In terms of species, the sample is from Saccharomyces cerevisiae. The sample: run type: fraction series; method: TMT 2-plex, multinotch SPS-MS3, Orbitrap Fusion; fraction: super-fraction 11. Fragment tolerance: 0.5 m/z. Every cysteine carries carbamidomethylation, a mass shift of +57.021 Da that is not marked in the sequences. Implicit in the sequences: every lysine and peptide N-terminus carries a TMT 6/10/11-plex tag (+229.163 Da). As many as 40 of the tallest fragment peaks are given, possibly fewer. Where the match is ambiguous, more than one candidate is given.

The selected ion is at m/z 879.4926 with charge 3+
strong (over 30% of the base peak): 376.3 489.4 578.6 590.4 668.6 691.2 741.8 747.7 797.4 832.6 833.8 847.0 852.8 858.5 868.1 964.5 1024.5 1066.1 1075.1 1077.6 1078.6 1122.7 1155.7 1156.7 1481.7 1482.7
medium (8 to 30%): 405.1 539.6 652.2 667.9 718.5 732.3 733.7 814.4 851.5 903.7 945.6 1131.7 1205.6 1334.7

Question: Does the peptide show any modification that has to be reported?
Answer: Yes. To report: oxidation on M10.

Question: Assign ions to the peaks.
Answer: 376.3 -> y1+; 489.4 -> y2+; 539.6 -> b7++; 578.6 -> y8++; 590.4 -> y3+; 652.2 -> y9++; 667.9 -> b9++; 718.5 -> y4+; 732.3 -> b10-H2O++; 741.8 -> b10++; 832.6 -> y5+; 833.8 -> y5+ isotope; 851.5 -> b5+; 945.6 -> y6+; 964.5 -> b6+; 1024.5 -> b15++; 1077.6 -> b7+; 1078.6 -> b7+ isotope; 1155.7 -> y8+; 1156.7 -> y8+ isotope; 1205.6 -> b8+; 1334.7 -> b9+; 1481.7 -> b10+; 1482.7 -> b10+ isotope

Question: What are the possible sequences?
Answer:
* ELTYDLLQEM[Oxidation]PLLNQTIK | 0.99

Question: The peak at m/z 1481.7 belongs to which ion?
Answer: The signal at m/z 1481.7 is annotated b10+: the first 10 residues (ELTYDLLQEM), charge 1+.

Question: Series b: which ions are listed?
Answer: b5, b6, b7, b8, b9, b10 and b15.